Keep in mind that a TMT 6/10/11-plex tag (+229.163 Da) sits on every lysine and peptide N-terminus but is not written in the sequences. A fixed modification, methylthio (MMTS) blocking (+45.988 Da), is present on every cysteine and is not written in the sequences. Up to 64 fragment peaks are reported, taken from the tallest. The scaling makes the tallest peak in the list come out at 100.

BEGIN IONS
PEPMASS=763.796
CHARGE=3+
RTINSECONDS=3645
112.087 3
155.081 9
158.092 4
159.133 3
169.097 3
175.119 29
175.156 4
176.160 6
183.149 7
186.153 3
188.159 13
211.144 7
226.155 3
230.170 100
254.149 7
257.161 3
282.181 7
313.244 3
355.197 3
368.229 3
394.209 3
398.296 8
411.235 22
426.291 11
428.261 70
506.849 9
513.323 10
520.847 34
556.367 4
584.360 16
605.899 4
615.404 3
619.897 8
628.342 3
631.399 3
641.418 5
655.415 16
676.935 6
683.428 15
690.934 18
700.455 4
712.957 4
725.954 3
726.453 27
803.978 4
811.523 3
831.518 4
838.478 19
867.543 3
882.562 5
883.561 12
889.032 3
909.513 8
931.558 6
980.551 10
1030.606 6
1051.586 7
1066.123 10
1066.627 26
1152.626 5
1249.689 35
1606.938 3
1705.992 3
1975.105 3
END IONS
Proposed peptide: PVSAVKPTAAAPLAEPGVR [almost certain]
Calculated monoisotopic mass: 2288.3622 Da | Matched intensity: 78% | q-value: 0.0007 | Precursor neutral mass: 2288.366 Da
Annotated peaks: 112.087 (immonium R-NH3), 155.081 (int(PG)), 158.092 (y1-NH3), 169.097 (int(AP)), 175.119 (y1), 183.149 (int(PL-CO)), 211.144 (int(PL)), 230.170 (intact tag), 254.149 (int(PGV)), 257.161 (y2-NH3), 282.181 (int(APL)), 398.296 (a2), 411.235 (y4-NH3), 426.291 (b2), 428.261 (y4), 513.323 (b3), 520.847 (b6(2+)), 556.367 (a4), 584.360 (b4), 615.404 (int(SAVK)), 619.897 (b8(2+)), 628.342 (y6), 655.415 (b9(2+)), 683.428 (b5), 690.934 (b10(2+)), 726.453 (b11(2+)), 803.978 (y14(2+)), 831.518 (b13(2+)), 838.478 (y8), 889.032 (y16(2+)), 909.513 (y9), 931.558 (b15(2+)), 980.551 (y10), 1051.586 (y11), 1152.626 (y12), 1249.689 (y13), 1606.938 (y14)

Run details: Derived from Oryctolagus cuniculus. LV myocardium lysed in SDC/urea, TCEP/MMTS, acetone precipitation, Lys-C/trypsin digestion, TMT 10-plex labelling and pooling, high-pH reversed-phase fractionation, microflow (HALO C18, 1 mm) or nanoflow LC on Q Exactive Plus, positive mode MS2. Recorded for this sample: strain: New Zealand White; material: left ventricular myocardium; tmt channels: daunorubicin-treated and saline control, 3 animals each. Enzyme: trypsin. Fragmentation was done with HCD.